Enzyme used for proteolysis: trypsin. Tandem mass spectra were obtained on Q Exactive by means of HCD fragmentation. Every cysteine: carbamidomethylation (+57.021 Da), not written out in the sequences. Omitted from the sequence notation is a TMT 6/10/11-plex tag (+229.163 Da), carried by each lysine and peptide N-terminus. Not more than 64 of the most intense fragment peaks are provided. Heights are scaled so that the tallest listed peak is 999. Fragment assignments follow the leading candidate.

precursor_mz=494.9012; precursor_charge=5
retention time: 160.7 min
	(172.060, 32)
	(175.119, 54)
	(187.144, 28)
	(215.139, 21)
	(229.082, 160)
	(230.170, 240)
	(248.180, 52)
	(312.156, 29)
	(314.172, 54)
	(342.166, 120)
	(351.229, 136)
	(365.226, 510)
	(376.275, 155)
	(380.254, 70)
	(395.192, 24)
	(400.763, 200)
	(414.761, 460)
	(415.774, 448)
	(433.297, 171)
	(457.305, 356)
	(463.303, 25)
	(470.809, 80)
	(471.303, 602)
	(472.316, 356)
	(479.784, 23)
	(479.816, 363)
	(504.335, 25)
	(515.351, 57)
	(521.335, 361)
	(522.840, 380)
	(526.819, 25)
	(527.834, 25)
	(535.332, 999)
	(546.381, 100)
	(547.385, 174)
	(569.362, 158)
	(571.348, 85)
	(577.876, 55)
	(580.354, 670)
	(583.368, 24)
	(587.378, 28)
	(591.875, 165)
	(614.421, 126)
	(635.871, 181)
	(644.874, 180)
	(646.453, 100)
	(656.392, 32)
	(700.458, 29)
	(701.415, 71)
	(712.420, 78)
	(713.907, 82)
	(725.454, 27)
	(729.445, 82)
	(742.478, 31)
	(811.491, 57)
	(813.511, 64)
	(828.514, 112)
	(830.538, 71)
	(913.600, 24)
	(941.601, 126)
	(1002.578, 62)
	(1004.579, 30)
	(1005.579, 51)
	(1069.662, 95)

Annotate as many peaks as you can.
376.275 = y1 +K | 380.254 = y4 2+ +QVR | 830.538 = y5 +A | 415.774 = y5 2+ | 472.316 = y6 2+ +L | 522.840 = y7 2+ +T | 580.354 = y8 2+ +D | 644.874 = y9 2+ +E | 701.415 = y10 2+ +L | 729.445 = b4 | 365.226 = b4 2+ | 828.514 = b5 +V | 414.761 = b5 2+ | 941.601 = b6 +I | 471.303 = b6 2+ | 1069.662 = b7 +Q | 535.332 = b7 2+ | 591.875 = b8 2+ +L | 656.392 = b9 2+ +E | 713.907 = b10 2+ +D | 515.351 = y2-NH3 | 614.421 = y3-NH3 | 742.478 = y4-NH3 | 813.511 = y5-NH3 | 571.348 = y8-H2O 2+ | 635.871 = y9-H2O 2+ | 712.420 = b4-NH3 | 811.491 = b5-NH3 | 526.819 = b7-NH3 2+ | 913.600 = a6 | 187.144 = int. TL-CO | 215.139 = int. TL | 230.170 = tag ion

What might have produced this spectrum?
{"LRTEVIQLEDTLAQVRK": "99%"}

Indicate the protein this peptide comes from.
E3 ubiquitin-protein ligase BRE1A (RNF20, Q5VTR2), residues 434 to 450 (shared; other genes: 1).

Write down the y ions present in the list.
y1, y4, y5, y6, y7, y8, y9 and y10.

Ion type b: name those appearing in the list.
b4, b5, b6, b7, b8, b9 and b10.